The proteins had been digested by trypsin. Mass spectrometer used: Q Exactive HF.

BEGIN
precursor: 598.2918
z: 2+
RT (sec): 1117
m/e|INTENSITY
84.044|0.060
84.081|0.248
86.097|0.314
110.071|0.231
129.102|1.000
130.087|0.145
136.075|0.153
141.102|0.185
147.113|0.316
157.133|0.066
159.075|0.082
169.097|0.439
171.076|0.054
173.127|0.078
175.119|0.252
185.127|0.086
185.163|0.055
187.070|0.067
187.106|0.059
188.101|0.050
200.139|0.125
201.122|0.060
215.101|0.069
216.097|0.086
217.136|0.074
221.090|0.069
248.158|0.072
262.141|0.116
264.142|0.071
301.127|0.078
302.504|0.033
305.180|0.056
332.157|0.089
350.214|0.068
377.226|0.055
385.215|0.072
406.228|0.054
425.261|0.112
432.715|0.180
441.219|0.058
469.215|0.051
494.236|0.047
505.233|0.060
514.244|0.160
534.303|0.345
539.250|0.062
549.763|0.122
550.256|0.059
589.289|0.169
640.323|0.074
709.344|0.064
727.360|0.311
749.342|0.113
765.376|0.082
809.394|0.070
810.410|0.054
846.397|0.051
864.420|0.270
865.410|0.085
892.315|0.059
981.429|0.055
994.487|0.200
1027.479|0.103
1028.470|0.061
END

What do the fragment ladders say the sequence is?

The precursor appears at m/z 598.2918 with charge 2+; its neutral mass is 1194.569 Da.

Beginning at water plus a proton (19.018), read the y ions from the C-terminus:
y1 147.113: +128.095 = K
y2 248.158: +101.045 = T
y3 305.180: +57.022 = G
y4 406.228: +101.048 = T
y6 640.323: +234.095 = perhaps A + Y, or F + S, or H + P (order unknown)
y7 727.360: +87.037 = S
y8 864.420: +137.060 = H
y9 1027.479: +163.059 = Y
Beyond the last y ion, up to the whole peptide (MH+): 168.10 = perhaps A + P (order unknown)

b series read N-terminus first; origin at a proton (1.007):
b2 169.097: +168.090 = perhaps A + P (order unknown)
b3 332.157: +163.060 = Y
b4 469.215: +137.058 = H

What the steps support is <gap 168.090>YHS<gap 234.095>TGTK; they leave the rest open.

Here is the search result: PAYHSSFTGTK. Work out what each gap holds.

PA accounts for the 168.090 gap (calc. 168.090).
SF accounts for the 234.095 gap (calc. 234.100).
Its calculated mass is 1194.567 Da, and the precursor gives 1194.569.

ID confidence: 0.99
Peak labels: 129.102 = y_1-H2O | 169.097 = b_2 | 147.113 = y_1 | 727.360 = y_7 | 864.420 = y_8 | 84.081 = K-NH3 immonium | 110.071 = H immonium | 141.102 = a_2 | 432.715 = y_8++ | 589.289 = precursor-H2O++ | 514.244 = y_9++ | 136.075 = Y immonium | 130.087 = y_1-NH3 | 549.763 = y_10++ | 1027.479 = y_9 | 332.157 = b_3 | 159.075 = int. TG | 301.127 = int. YH | 640.323 = y_6 | 248.158 = y_2 | 709.344 = y_7-H2O | 505.233 = y_9-H2O++ | 441.219 = a_4 | 305.180 = y_3 | 406.228 = y_4 | 469.215 = b_4 | 846.397 = y_8-H2O